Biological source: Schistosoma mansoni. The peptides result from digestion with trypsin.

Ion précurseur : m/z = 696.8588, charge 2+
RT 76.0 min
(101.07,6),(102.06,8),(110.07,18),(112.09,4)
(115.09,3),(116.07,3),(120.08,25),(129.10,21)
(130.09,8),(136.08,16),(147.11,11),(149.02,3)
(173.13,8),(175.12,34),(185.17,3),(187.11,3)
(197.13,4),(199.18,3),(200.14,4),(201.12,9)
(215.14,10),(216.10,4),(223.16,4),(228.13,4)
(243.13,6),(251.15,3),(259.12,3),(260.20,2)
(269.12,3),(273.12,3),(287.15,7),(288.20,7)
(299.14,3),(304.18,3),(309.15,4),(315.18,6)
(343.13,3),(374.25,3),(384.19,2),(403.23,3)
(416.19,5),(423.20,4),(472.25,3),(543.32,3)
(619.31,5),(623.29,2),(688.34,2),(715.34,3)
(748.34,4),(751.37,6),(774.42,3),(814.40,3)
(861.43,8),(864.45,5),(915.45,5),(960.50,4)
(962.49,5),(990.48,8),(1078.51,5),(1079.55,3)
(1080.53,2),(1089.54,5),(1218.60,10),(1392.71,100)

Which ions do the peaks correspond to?
175.12 = y1 +R; 403.23 = y3 +LD; 619.31 = y5 +SE; 748.34 = y6 +E; 960.50 = y8 +VL; 1089.54 = y9 +E; 304.18 = b2 +FR; 774.42 = b6; 861.43 = b7 +S; 990.48 = b8 +E; 1218.60 = b10 +LD; 273.12 = y2-NH3; 287.15 = b2-NH3; 416.19 = b3-NH3; 962.49 = a8; 688.34 = precursor-NH3^2+; 1392.71 = precursor; 102.06 = immonium E; 112.09 = immonium R-NH3; 120.08 = immonium F

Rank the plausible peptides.
FREVLESELDR, probability 0.99

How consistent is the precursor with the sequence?
Calculated m/z: 696.8595; error: -1.0 ppm.

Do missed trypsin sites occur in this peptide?
1 in total, after R2.

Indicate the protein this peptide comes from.
14-3-3 epsilon (Q9U491), residues 85 to 95.